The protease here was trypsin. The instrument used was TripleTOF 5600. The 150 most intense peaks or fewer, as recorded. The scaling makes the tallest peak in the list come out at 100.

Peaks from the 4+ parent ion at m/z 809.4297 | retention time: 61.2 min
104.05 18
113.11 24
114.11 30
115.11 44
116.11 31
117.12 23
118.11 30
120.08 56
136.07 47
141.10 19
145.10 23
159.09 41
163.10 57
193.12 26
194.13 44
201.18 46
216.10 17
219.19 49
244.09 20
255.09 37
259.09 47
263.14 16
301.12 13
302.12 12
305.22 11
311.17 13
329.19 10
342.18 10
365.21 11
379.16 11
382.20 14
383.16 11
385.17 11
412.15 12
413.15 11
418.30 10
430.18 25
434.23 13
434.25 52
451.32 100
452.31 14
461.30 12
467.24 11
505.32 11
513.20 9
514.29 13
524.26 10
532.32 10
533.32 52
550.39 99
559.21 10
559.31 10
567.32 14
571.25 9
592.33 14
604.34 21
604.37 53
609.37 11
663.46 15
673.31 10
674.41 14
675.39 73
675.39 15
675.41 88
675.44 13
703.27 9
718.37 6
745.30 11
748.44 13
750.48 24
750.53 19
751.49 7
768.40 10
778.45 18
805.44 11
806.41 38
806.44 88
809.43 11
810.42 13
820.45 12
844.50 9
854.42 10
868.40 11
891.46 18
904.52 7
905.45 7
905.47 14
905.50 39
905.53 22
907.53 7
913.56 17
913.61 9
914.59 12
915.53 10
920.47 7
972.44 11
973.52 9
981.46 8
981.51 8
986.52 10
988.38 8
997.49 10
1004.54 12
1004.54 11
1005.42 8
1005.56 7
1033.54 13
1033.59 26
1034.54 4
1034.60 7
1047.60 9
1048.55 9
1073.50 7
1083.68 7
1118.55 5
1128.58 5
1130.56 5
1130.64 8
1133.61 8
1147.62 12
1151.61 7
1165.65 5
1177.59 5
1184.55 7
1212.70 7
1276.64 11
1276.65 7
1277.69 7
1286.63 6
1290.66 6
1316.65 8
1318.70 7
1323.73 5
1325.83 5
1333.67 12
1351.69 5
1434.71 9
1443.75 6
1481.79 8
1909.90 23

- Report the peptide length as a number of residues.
  A total of 23 residues.

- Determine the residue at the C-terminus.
  Lysine [K].

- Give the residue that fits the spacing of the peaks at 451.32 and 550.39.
  The interval measures 99.07 and matches valine (V), residue mass 99.07.

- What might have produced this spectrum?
  * [iTRAQ8plex]-EVAAMVQNEGFWNELEAVYSIVK[iTRAQ8plex] [99%]

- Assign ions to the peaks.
  - y1, 451.32
- y2, 550.39
- y3, 663.46
- y5, 913.56
- y7, 1083.68
- y8, 1212.70
- y21++, 1351.69
- b1, 434.25
- b2, 533.32
- b3, 604.37
- b4, 675.39
- b5, 806.44
- b6, 905.50
- b8, 1147.62
- b9, 1276.64
- b10, 1333.67
- b14, 1909.90
- b8-NH3, 1130.56
- b10-NH3, 1316.65
- M immonium, 104.05
- Y immonium, 136.07
- W immonium, 159.09
- tag reporter, 113.11
- tag reporter, 114.11
- tag reporter, 115.11
- tag reporter, 116.11
- tag reporter, 117.12
- tag reporter, 118.11

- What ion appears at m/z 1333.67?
  Peak m/z 1333.67 -> b10: the first 10 residues (EVAAMVQNEG), charge 1+.

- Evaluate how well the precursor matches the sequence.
  Expected m/z 809.4296; deviation +0.1 ppm.

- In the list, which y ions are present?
  y1, y2, y3, y5, y7, y8 and y21.